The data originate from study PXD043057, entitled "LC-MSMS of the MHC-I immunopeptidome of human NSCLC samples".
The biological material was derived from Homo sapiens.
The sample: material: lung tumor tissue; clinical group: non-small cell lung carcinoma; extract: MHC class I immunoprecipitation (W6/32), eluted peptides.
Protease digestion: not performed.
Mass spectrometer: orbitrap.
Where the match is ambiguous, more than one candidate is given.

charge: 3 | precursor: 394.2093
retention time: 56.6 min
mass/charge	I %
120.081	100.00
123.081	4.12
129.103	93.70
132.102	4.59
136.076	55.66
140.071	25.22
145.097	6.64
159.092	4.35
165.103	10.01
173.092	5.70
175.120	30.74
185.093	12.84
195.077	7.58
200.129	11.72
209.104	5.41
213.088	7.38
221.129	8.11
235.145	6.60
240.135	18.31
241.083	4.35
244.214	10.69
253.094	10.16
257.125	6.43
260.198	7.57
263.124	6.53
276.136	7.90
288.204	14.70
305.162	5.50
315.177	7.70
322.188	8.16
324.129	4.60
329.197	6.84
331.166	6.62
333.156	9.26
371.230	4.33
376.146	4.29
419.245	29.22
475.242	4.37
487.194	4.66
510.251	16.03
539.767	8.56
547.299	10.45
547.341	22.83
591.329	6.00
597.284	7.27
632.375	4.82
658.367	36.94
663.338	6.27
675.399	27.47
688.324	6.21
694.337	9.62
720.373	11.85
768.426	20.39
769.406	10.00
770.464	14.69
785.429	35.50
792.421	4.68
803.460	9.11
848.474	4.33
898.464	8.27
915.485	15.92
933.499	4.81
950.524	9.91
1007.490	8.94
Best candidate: ETFQQKMLR
How sure: high, 99%
Lower-ranked matches: nothing close
PTMs: none | Chemical formula: C51H85N15O15S | Bond coverage: 7 of 8 | Neutral mass: 1179.606 Da | Stretches of unproven order: E1-T2
Matched peaks: [(120.081, "F immonium"), (658.367, "y5-NH3"), (175.120, "y1"), (419.245, "y3"), (675.399, "y5"), (547.341, "y4"), (288.204, "y2"), (950.524, "y7"), (803.460, "y6"), (213.088, "b2-H2O"), (933.499, "y7-NH3")]